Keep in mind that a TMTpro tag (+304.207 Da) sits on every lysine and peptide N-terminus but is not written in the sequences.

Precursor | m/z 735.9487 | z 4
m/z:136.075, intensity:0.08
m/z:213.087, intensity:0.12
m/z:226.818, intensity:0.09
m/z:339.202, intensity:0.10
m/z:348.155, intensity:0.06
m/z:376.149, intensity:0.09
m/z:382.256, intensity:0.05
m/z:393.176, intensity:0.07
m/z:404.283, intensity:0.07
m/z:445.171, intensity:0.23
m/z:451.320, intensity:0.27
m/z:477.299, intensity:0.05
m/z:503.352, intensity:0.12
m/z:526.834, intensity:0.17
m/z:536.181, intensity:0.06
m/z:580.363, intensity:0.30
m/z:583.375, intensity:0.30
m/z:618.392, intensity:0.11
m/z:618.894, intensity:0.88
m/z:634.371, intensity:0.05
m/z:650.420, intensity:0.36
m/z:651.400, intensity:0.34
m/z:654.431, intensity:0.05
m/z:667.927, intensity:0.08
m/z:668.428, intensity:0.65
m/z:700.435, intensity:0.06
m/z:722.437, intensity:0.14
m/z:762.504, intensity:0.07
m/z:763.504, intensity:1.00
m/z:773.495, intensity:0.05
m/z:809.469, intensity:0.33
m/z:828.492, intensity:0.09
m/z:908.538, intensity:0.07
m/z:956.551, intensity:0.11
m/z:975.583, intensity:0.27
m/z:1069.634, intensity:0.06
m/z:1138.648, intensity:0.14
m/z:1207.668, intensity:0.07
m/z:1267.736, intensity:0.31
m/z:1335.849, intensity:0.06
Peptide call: KSEVLAVPLQPTLQQEVILAR - secure
PTMs: only the fixed ones
Molecular formula: C121[13C]14H232N30[15N]4O37
Monoisotopic mass: 2939.7669 Da
Backbone bonds with an ion: 11 of 20
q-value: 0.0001
Precursor neutral mass: 2939.766 Da
Peak annotations: [(339.202, "internal PLQ"), (477.299, "b3²⁺"), (526.834, "b4²⁺"), (583.375, "b5²⁺"), (618.894, "b6²⁺"), (634.371, "y11²⁺"), (668.428, "b7²⁺"), (700.435, "y6"), (773.495, "b9²⁺"), (828.492, "y7"), (956.551, "y8"), (1069.634, "y9"), (1267.736, "y11"), (1335.849, "b7")]

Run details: Cleavage enzyme: trypsin. Data were collected on Orbitrap Fusion Lumos.